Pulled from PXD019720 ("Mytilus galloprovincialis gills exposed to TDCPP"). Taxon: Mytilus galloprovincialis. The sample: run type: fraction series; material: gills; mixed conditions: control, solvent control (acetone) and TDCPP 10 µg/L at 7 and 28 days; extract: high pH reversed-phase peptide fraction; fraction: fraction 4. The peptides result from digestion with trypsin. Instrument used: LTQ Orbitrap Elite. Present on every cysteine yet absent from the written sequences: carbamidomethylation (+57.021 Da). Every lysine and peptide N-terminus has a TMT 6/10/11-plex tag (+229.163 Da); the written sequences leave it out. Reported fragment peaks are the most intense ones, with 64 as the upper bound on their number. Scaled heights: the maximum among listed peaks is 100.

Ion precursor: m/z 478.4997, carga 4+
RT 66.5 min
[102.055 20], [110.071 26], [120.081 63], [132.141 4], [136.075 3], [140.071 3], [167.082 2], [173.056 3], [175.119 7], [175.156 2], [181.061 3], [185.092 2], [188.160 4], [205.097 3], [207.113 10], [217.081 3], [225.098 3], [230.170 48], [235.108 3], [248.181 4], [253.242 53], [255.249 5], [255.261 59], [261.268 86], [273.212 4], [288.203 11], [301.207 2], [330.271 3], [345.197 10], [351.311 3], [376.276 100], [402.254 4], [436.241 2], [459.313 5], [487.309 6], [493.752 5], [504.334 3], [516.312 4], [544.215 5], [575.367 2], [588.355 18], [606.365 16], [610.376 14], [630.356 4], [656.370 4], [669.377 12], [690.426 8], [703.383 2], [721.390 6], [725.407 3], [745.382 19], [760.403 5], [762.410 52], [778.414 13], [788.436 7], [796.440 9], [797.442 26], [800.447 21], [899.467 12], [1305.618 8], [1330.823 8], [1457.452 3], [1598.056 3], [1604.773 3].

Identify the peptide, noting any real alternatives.
RFNDHSFGDETK (0.99)

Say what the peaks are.
imm E 102.055
imm H 110.071
imm F 120.081
internal GD 173.056
internal FG 205.097
internal SF-CO 207.113
internal HS 225.098
intact tag 230.170
internal SF 235.108
y1 376.276
y2-H2O 459.313
b6(2+) 493.752
b2-NH3 516.312
y3-H2O 588.355
y3 606.365
b3-NH3 630.356
y4-H2O 703.383
y4 721.390
b4-NH3 745.382
y5-H2O 760.403
b4 762.410
y5 778.414
b5 899.467
b9 1305.618